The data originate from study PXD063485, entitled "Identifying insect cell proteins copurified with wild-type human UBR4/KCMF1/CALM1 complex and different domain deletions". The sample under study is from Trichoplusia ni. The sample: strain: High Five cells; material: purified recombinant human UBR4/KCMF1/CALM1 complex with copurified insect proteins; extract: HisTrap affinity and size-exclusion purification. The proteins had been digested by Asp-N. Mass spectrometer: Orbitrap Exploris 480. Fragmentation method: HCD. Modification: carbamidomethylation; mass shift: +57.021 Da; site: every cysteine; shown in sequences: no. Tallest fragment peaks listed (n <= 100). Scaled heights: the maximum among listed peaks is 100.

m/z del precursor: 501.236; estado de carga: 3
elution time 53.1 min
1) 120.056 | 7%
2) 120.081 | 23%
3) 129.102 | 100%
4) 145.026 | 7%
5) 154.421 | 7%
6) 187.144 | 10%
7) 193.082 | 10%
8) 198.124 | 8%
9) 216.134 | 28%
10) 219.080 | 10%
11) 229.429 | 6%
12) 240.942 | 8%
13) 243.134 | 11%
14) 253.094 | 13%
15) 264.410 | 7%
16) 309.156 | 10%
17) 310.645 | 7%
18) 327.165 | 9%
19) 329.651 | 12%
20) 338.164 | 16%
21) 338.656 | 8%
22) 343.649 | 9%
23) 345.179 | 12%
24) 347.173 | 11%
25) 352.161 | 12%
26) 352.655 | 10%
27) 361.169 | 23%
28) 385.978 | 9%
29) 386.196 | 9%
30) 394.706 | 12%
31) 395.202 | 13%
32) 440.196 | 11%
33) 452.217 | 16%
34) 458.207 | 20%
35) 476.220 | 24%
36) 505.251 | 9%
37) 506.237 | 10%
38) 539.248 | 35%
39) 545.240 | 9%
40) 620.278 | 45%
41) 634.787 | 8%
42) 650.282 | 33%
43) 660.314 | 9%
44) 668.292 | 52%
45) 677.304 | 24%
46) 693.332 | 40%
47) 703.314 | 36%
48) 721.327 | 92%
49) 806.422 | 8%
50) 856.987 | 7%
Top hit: DSRFNTLESKMSS (confidence 99%)
Modifications: none
Calculated mass: 1500.6879 Da
Intensity explained: 61%
From protein: Talin-1 isoform X1 (LOC113499982, A0A7E5W6Y1)
Position in protein: 3502-3514
Taxon: Trichoplusia ni
Fragment assignments:
immonium F: 120.081
y2: 193.082
internal SK-H2O: 198.124
internal SK: 216.134
internal MS: 219.080
internal LE: 243.134
b5²⁺: 310.645
internal ESK-H2O: 327.165
internal ESK: 345.179
internal SKM: 347.173
b6-H2O²⁺: 352.161
b6-NH3²⁺: 352.655
b6²⁺: 361.169
y4: 452.217
internal ESKM: 476.220
internal SRFN: 505.251
b4: 506.237
y5: 539.248
b5: 620.278
y6-H2O: 650.282
y6: 668.292
a6: 693.332
b6-H2O: 703.314
b6: 721.327